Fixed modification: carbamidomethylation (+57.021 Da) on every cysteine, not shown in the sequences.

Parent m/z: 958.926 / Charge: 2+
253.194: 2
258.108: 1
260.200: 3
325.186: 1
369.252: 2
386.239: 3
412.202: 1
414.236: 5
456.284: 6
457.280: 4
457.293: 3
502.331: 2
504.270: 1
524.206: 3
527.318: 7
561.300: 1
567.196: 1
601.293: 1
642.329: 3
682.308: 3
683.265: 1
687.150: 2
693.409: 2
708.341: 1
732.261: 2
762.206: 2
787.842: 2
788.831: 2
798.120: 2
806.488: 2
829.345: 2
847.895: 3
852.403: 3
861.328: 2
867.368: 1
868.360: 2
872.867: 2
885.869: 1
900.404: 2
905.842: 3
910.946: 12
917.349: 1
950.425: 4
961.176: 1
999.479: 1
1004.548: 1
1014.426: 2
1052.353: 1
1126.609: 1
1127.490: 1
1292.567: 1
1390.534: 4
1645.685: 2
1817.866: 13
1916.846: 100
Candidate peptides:
- LASALAPS(ph)IY(ph)EHEDIK (0.99)
Theoretical neutral mass: 1915.8370 Da | Explained intensity: 59% | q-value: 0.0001 | Source protein: DNA replication licensing factor MCM4 (MCM4, P33991) | Species: Homo sapiens | Observed mass: 1915.837 Da
Peaks accounted for: 1916.846: parent+; 527.318: b6+; 456.284: b5+; 1390.534: y10+; 950.425: parent-NH3++; 260.200: y2+; 682.308: y11-H3PO4++; 806.488: b9-H3PO4+; 829.345: b14++; 1645.685: y13+; 787.842: y12++; 325.186: b4-H2O+; 1292.567: y10-H3PO4+; 885.869: b15++; 504.270: y4+

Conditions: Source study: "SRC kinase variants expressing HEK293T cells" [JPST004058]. The origin of the sample is Homo sapiens. Experimental condition: strain: HEK293T; material: cell lysate; extract: TiO2 phosphopeptide enrichment. Cleavage enzyme: trypsin.